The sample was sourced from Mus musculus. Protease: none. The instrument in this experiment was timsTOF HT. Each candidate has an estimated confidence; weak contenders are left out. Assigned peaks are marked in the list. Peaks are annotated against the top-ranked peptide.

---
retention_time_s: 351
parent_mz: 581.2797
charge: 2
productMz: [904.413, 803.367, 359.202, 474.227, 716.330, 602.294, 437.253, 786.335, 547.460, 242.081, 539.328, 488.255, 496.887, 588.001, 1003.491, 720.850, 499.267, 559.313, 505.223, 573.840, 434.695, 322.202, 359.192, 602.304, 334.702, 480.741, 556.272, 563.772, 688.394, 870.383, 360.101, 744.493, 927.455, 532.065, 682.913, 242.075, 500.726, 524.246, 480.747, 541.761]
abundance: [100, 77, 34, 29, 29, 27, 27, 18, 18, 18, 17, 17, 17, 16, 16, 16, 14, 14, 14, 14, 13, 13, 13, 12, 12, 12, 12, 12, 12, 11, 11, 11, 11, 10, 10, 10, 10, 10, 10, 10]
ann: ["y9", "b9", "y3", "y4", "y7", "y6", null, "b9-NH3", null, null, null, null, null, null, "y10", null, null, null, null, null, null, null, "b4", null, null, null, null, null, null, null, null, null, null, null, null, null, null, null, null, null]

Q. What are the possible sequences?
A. GTVTSNGADSPR
Reliability: 0.99
Alternatives: -

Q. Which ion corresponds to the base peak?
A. For m/z 904.413, the assignment is y9: the last 9 residues (TSNGADSPR), charge 1+.

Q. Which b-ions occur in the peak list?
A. b4 and b9.